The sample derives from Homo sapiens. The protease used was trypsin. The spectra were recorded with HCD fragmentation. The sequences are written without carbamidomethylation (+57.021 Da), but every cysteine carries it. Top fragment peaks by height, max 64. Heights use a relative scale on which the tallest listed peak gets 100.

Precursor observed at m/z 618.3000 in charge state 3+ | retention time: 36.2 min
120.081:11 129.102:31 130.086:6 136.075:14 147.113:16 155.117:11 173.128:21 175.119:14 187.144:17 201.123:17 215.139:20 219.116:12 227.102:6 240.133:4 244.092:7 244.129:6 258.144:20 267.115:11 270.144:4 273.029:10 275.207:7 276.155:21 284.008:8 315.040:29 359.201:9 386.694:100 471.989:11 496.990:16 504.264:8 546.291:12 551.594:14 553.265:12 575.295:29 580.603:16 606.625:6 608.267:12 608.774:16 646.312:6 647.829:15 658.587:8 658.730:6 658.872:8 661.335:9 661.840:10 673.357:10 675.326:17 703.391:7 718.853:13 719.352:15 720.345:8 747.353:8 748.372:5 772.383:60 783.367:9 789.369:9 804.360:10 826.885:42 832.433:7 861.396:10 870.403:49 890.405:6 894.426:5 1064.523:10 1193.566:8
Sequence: LSSEDKETMEKAVEEK
Assignment confidence: confident, 99%
Monoisotopic mass: 1851.8772 Da | Precursor error: +0.5 ppm | From protein: Endoplasmic reticulum chaperone BiP (HSPA5, P11021) | Protein positions: 586-601 | Protein's organism: Homo sapiens | Measured neutral mass: 1851.878 Da | Order taken from the database: V13-E14
Assignments: 147.113 [y1+ +K], 276.155 [y2+ +E], 504.264 [y4+ +VE], 575.295 [y5+ +A], 703.391 [y6+ +K], 832.433 [y7+ +E], 1064.523 [y9+ +TM], 1193.566 [y10+ +E], 661.335 [y11++ +K], 718.853 [y12++ +D], 783.367 [y13++ +E], 826.885 [y14++ +S], 551.594 [y14+++], 870.403 [y15++ +S], 580.603 [y15+++], 201.123 [b2+ +LS], 789.369 [b7+], 890.405 [b8+ +T], 129.102 [y1-H2O+], 130.086 [y1-NH3+], 258.144 [y2-H2O+], 861.396 [y15-H2O++], 270.144 [b3-H2O+], 173.128 [a2+], 661.840 [y11++ M+1], 719.352 [y12++ M+1]